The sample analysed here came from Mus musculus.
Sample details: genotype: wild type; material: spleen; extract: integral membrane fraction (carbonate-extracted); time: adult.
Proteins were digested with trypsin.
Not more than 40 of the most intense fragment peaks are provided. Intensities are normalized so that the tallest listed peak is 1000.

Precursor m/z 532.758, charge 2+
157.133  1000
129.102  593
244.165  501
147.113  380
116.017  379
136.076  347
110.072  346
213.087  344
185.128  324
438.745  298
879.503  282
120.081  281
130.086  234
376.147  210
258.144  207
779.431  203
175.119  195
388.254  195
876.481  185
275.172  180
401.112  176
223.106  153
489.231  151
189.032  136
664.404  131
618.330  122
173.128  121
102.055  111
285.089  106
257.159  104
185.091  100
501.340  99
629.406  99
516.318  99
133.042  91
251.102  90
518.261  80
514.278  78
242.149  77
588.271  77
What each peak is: 129.102 = y1-18, 147.113 = y1, 136.076 = imm Y, 438.745 = y7(2+), 130.086 = y1-17, 258.144 = y2-17, 779.431 = y6, 388.254 = y3, 876.481 = y7, 275.172 = y2, 401.112 = b3, 489.231 = int(PDYI), 189.032 = b1, 664.404 = y5, 257.159 = y2-18, 501.340 = y4, 133.042 = imm C(cam)
Ranking: {"(+27.99)-C(+57.02)PDYIIQK": 0.90}
Molecular formula: C47H73N11O15S
Share of listed intensity explained: 42%
Order not shown by the fragments: none